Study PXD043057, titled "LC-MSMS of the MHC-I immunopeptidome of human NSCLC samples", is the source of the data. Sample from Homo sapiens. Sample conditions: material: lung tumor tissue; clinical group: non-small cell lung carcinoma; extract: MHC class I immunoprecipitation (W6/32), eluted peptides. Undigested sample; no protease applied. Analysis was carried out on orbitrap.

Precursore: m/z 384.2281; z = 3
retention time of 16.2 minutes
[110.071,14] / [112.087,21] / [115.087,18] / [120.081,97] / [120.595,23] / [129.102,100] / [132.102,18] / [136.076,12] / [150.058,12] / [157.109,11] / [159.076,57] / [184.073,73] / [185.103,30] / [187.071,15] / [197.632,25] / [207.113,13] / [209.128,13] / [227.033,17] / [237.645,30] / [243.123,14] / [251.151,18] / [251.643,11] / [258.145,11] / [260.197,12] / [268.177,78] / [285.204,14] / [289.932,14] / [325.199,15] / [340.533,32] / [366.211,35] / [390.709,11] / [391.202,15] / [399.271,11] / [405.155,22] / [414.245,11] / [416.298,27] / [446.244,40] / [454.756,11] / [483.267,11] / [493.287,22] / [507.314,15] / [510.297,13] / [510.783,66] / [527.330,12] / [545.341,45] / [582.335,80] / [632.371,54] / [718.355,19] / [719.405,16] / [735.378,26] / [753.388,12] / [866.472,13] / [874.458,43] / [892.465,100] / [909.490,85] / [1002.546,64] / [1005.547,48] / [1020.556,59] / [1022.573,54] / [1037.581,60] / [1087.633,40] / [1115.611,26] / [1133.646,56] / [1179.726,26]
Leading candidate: KRFSSERKL (confidence 99%)
Mods: none
Molecular formula: C50H87N17O14
Matched intensity: 37%
Bonds covered: 8 of 8
Precursor neutral mass: 1149.662 Da
Stretches of unproven order: none
Ions assigned: Imm-F 120.081; b2-NH3+ 268.177; b8-NH3+ 1002.546; y8+ 1022.573; y5+ 632.371; y8-NH3+ 1005.547; y4+ 545.341; b7-NH3+ 874.458; b7++ 446.244; y3+ 416.298; b6+ 735.378; Imm-R-NH3 112.087; b6-NH3+ 718.355; b4-H2O++ 251.151; y1+ 132.102; y6+ 719.405; b2+ 285.204; y7+ 866.472; b8++ 510.297; y4-H2O+ 527.330; y2+ 260.197; b4-NH3++ 251.643; int ERK 414.245; y3-NH3+ 399.271